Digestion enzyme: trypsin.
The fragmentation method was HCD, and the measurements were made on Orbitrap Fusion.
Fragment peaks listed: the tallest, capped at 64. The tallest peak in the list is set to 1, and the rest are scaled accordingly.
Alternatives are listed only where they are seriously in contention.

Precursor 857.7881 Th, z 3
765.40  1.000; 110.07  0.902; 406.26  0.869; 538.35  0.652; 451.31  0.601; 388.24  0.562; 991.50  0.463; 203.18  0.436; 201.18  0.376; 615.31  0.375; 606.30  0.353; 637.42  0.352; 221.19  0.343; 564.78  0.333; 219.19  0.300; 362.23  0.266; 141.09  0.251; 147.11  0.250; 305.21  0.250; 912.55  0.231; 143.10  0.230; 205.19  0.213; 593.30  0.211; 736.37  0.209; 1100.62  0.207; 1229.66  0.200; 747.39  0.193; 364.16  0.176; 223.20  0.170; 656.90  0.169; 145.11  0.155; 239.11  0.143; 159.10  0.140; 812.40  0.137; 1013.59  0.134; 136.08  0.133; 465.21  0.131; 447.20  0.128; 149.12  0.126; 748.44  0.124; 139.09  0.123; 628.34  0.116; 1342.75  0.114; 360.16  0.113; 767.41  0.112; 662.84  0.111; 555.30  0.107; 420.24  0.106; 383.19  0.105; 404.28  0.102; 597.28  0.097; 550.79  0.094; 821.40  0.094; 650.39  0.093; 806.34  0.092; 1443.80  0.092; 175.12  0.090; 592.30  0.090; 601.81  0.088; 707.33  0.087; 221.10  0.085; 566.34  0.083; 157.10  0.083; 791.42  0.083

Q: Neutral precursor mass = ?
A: The expression (m/z − 1.00728) × 3 evaluates to 2570.342 Da.

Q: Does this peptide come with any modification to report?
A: Yes, it bears an iTRAQ 8-plex tag on the N-terminus and an iTRAQ 8-plex tag on K17.

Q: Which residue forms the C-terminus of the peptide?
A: K = lysine.

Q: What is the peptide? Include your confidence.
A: [iTRAQ8plex]-TPFDPEHTIESTFQVSK[iTRAQ8plex]
How sure: firm, 99%

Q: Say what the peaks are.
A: 765.40 (b4), 110.07 (imm. H), 406.26 (b1), 538.35 (y2), 451.31 (y1), 991.50 (b6), 615.31 (b8++), 606.30 (b8-H2O++), 637.42 (y3), 564.78 (b7++), 912.55 (y5), 736.37 (b10++), 1100.62 (y7), 1229.66 (y8), 747.39 (b4-H2O), 364.16 (PEH internal), 239.11 (HT internal), 1013.59 (y6), 465.21 (PEHT internal), 748.44 (y4-NH3), 1342.75 (y9), 360.16 (PFD internal), 662.84 (b9-H2O++), 821.40 (b12-H2O++), 650.39 (b3), 1443.80 (y10), 707.33 (PEHTIE internal), 221.10 (HT-H2O internal)

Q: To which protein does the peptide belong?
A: Serpin domain-containing protein (A0A4X1SG15), residues 217 to 233 (other genes whose proteins hold it: 3).

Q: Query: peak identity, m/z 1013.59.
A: At m/z 1013.59 the ion is y6, which denotes the last 6 residues (TFQVSK), charge 1+.